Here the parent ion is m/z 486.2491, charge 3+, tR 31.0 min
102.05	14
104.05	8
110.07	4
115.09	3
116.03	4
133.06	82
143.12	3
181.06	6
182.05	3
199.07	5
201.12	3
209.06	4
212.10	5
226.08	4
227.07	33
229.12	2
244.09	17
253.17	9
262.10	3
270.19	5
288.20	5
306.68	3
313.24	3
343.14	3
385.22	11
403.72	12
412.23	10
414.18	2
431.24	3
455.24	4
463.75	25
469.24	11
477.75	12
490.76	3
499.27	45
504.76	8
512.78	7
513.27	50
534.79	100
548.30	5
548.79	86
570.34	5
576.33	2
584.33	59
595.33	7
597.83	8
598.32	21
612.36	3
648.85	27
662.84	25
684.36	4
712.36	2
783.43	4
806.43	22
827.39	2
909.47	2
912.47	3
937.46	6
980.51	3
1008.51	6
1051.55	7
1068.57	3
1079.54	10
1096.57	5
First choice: LRDARPNMAAVEN
Certainty: 99%
Mods: none | Precursor error: +0.2 ppm | Matched intensity: 59% | Backbone bonds with an ion: 9 of 12 | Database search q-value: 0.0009 | Protein match: NUDIX domain-containing protein (JK351_12485, A0A8T5C3S2) | Residues: 175-187 | Precursor neutral mass: 1455.725 Da | Specificity: one end was not made by the enzyme | Stretches of unproven order: L1-R2, A4-R5, P6-N7
Assignments:
- 102.05: imm E
- 104.05: imm M
- 116.03: y1-NH3
- 133.06: y1
- 201.12: int VE-CO
- 212.10: int PN
- 229.12: int VE
- 244.09: y2-H2O
- 253.17: b2-NH3
- 262.10: y2
- 270.19: b2
- 306.68: b5²⁺
- 343.14: int PNM
- 385.22: b3
- 403.72: b7-NH3²⁺
- 412.23: b7²⁺
- 414.18: int PNMA
- 469.24: b8-NH3²⁺
- 477.75: b8²⁺
- 499.27: int RDAR
- 504.76: b9-NH3²⁺
- 513.27: b9²⁺
- 548.79: b10²⁺
- 595.33: b5-NH3
- 598.32: b11²⁺
- 612.36: b5
- 662.84: b12²⁺
- 806.43: b7-NH3
- 937.46: b8-NH3
- 1008.51: b9-NH3
- 1068.57: a10
- 1079.54: b10-NH3
- 1096.57: b10

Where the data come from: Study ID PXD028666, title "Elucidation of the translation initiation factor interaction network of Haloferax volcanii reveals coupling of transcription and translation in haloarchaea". Material from Haloferax volcanii was analysed. The sample: material: cytoplasmic extract, nickel affinity eluate; extract: His6-tag co-affinity isolation, tryptic digest. Peptides were generated by digestion with trypsin. Fragmentation: HCD; instrument: LTQ Orbitrap Velos.